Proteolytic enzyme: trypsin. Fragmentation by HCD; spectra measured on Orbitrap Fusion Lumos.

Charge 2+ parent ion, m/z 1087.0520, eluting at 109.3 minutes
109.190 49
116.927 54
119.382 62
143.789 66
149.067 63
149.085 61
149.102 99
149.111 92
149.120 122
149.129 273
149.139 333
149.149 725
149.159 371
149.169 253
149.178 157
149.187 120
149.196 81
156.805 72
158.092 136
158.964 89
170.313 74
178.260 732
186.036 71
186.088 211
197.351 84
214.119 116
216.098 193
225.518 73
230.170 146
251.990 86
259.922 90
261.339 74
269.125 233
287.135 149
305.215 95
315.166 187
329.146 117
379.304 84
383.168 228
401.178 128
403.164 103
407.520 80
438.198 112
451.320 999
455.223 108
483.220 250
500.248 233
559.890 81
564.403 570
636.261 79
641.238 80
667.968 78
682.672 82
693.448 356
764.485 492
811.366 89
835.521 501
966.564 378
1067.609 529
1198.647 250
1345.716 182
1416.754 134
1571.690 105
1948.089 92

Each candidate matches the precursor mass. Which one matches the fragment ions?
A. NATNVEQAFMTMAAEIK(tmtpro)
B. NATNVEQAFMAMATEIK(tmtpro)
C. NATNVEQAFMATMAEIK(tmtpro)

A, that is, NATNVEQAFMTMAAEIK(tmtpro). The number of matched b and y ions is 14 for A, 11 for B and 12 for C.

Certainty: 99%
Marked peaks:
451.320: y_1+
564.403: y_2+
1067.609: y_7+
835.521: y_5+
764.485: y_4+
966.564: y_6+
693.448: y_3+
483.220: b_5-NH3+
1198.647: y_8+
500.248: b_5+
269.125: b_3-H2O+
383.168: b_4-H2O+
186.088: b_2+
216.098: int(TN)
315.166: int(TNV)
1345.716: y_9+
287.135: b_3+
158.092: a_2+
1416.754: y_10+
401.178: b_4+
329.146: int(EQA)
214.119: int(NV)
403.164: int(MAAE)
305.215: intact tag
811.366: b_8-NH3+